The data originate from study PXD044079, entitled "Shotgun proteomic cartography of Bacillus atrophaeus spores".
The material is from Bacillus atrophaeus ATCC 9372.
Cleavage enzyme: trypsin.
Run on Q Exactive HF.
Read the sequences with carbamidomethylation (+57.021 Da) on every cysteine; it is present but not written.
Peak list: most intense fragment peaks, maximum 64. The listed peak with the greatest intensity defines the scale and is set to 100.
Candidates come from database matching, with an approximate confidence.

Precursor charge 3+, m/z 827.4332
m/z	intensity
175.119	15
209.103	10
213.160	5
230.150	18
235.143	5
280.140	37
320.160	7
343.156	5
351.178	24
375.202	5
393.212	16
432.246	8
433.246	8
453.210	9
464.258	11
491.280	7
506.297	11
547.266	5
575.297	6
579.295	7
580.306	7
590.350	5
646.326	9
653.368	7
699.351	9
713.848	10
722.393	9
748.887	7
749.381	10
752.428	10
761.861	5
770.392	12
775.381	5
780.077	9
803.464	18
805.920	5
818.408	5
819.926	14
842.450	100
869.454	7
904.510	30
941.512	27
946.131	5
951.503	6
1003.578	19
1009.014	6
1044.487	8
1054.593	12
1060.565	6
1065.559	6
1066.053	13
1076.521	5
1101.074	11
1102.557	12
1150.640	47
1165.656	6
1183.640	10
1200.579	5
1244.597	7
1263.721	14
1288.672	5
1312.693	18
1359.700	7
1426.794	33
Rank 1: AAHAIDEGKFKEEIVPVAWVDR (very high)
Modified residues: none
Chemical formula: C113H174N30O33
Monoisotopic mass: 2479.2860 Da
Precursor mass error: -3.3 ppm
Explained intensity: 47%
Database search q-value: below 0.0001
Protein's organism: Bacillus atrophaeus
Measured neutral mass: 2479.278 Da
Order not shown by the fragments: E7-K11, P16-V17, W19-D21
Peak annotations: 842.45: y7; 280.14: b3; 941.51: y8; 351.18: b4; 1312.69: y11; 175.12: y1; 819.93: b15 2+; 1066.05: y18 2+ iso1; 1054.59: y9; 770.39: b14 2+; 1101.07: y19 2+; 464.26: b5; 1183.64: y10; 209.10: int AH; 713.85: b13 2+; 646.33: y5; 780.08: y20 3+; 579.30: b6; 951.50: y16 2+; 1065.56: y18 2+; 575.30: y4; 1009.01: y17 2+; 213.16: int IV